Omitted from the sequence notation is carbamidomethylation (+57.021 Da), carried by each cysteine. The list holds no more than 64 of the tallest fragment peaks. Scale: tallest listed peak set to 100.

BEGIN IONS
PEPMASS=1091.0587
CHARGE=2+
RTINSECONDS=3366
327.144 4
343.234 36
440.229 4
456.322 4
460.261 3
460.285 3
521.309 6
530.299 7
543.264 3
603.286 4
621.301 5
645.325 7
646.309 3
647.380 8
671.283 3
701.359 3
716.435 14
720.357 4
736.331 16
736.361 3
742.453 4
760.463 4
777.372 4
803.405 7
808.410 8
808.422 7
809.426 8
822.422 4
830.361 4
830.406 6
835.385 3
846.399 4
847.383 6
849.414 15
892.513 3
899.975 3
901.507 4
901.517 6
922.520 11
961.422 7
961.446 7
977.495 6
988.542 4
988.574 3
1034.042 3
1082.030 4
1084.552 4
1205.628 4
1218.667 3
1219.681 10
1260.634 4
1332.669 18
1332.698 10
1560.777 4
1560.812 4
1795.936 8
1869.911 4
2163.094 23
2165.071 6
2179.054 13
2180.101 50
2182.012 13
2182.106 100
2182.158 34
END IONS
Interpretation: AWSLYN[Deamidated]IGADTSANPYIPVK
P(correct): 90%
Mods: deamidation on N6
Formula: C101H149N23O31
Explained intensity: 23%
Residues the ladder does not order: A1-Y5, G8-T11, A13-N14, P15-Y16, P18-K20
Fragment ions: 327.144 [b3-H2O], 343.234 [y3], 440.229 [b4-H2O], 456.322 [y4], 603.286 [b5-H2O], 621.301 [b5], 716.435 [y6], 736.331 [b6], 849.414 [b7], 901.517 [y8], 988.542 [y9], 1082.030 [precursor-H2O++], 1332.669 [y13], 1560.777 [y15]

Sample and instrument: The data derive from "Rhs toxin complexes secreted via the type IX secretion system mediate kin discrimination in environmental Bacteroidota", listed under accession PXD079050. Organism of origin: Chryseobacterium nematophagum. The sample: material: culture supernatant (secreted proteins); genotype: wild type; time: overnight culture; extract: TCA precipitation. The digestion used trypsin. The data come from timsTOF HT.